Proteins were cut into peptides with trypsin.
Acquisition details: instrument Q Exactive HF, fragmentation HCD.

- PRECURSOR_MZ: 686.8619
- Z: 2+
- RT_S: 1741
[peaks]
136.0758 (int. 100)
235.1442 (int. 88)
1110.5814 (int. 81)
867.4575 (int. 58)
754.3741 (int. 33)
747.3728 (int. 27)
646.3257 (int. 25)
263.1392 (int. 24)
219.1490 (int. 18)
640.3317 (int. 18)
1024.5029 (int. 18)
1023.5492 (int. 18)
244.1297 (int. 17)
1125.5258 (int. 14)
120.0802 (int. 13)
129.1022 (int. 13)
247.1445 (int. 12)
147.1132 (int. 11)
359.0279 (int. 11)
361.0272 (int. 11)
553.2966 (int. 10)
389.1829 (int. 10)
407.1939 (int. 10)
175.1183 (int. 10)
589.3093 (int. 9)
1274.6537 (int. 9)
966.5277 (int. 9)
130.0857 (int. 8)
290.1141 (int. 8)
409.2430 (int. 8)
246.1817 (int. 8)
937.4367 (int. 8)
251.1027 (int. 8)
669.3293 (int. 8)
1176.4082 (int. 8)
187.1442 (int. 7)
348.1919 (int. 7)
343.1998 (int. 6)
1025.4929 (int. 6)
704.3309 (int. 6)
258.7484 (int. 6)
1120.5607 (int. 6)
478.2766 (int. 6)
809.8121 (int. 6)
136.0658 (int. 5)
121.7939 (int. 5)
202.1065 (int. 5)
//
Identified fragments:
147.11,y1
246.18,y2
409.24,y3
553.30,y5
640.33,y6
754.37,y7
867.46,y8
966.53,y9
1023.55,y10
1110.58,y11
263.14,b2
407.19,b4
129.10,y1-H2O
130.09,y1-NH3
389.18,b4-H2O
235.14,a2
244.13,internal SGV
251.10,internal YS
136.08,immonium Y
ID: VYSGVLNSGSYVK (very high, 99%)
Modifications: none
Elemental formula: C62H97N15O20
Monoisotopic mass: 1371.7034 Da
Intensity explained: 66%
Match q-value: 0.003
Order not fixed by the main ion series: V1-Y2, G9-S10